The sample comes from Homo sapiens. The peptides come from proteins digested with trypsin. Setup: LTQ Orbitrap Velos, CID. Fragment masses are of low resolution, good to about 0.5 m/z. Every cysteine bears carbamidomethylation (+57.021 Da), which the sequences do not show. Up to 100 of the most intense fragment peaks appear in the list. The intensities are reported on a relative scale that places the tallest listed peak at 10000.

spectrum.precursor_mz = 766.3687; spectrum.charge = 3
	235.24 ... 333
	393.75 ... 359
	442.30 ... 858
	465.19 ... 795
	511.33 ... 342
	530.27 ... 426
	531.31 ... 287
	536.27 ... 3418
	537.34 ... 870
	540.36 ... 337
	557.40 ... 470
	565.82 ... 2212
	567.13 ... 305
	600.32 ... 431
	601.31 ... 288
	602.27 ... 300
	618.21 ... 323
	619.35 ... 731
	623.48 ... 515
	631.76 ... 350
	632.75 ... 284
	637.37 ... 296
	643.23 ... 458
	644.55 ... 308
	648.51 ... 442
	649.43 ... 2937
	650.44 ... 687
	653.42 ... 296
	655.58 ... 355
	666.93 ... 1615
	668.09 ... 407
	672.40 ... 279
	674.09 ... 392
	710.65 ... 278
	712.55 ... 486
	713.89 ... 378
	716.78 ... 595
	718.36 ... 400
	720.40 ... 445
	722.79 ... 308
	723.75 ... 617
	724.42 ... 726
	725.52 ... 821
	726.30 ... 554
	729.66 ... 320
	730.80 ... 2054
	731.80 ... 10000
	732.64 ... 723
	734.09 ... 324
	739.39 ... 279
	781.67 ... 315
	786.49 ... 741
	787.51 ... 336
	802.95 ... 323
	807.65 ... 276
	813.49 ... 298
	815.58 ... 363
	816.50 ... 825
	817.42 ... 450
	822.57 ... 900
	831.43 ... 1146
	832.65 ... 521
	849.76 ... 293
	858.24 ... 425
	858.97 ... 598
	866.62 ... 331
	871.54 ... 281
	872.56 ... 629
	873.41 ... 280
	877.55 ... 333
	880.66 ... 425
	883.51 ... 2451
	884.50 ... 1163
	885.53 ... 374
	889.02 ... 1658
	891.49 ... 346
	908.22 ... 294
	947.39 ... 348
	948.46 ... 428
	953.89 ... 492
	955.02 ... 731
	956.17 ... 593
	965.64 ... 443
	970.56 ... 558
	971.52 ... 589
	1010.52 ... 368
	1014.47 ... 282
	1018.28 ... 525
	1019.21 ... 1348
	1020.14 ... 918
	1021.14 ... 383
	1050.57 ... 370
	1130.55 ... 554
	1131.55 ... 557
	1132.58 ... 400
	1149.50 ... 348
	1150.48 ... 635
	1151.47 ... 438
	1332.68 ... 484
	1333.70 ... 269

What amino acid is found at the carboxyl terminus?
R (arginine).

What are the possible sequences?
QMEK[+4.0251]DETVSDCSPHIANIGR[+6.0201], near certain, 99%

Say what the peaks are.
465.19 [y4] | 536.27 [y5] | 649.43 [y6] | 786.49 [y7] | 883.51 [y8] | 442.30 [y8^2] | 970.56 [y9] | 1130.55 [y10] | 565.82 [y10^2] | 1332.68 [y12] | 666.93 [y12^2] | 831.43 [y15^2] | 889.02 [y16^2] | 955.02 [y17^2] | 1019.21 [y18^2] | 822.57 [y15-H2O^2] | 947.39 [b8-H2O] | 948.46 [b8-NH3] | 1149.50 [b10-H2O] | 537.34 [y5 13C] | 650.44 [y6 13C] | 787.51 [y7 13C] | 884.50 [y8 13C] | 1333.70 [y12 13C]

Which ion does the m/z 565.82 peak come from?
The m/z 565.82 peak is y10^2, meaning the last 10 residues (CSPHIANIGR), charge 2+.

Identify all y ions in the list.
y4, y5, y6, y7, y8, y9, y10, y12, y15, y16, y17 and y18.

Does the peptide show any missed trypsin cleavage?
No missed sites.